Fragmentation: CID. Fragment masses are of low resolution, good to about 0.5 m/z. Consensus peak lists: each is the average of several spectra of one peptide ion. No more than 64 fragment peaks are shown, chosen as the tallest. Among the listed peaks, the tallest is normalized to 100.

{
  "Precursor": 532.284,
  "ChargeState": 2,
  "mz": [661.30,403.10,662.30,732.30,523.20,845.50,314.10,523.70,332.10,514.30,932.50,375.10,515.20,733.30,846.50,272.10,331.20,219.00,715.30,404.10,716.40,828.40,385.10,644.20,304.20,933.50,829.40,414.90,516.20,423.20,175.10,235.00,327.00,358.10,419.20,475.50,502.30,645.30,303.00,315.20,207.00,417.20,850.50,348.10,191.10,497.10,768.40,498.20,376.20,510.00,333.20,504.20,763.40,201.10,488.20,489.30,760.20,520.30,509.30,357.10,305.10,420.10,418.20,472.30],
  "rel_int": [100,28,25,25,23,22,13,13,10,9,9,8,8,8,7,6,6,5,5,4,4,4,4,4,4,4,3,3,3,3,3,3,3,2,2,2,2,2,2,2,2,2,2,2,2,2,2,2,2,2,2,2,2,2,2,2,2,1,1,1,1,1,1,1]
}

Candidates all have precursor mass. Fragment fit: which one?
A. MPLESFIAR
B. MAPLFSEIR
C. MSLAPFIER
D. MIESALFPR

Option C. Matches (b and y ions) = 3 for A, 4 for B, 13 for C and 5 for D.

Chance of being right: 99%
Peak identities: 175.10 y1 | 417.20 y3 | 661.30 y5 | 331.20 y5 2+ | 732.30 y6 | 845.50 y7 | 423.20 y7 2+ | 932.50 y8 | 219.00 b2 | 332.10 b3 | 403.10 b4 | 644.20 y5-NH3 | 715.30 y6-NH3 | 828.40 y7-NH3 | 314.10 b3-H2O | 385.10 b4-H2O | 375.10 a4 | 523.20 precursor-H2O 2+ | 404.10 b4 isotope | 662.30 y5 isotope | 733.30 y6 isotope | 846.50 y7 isotope | 933.50 y8 isotope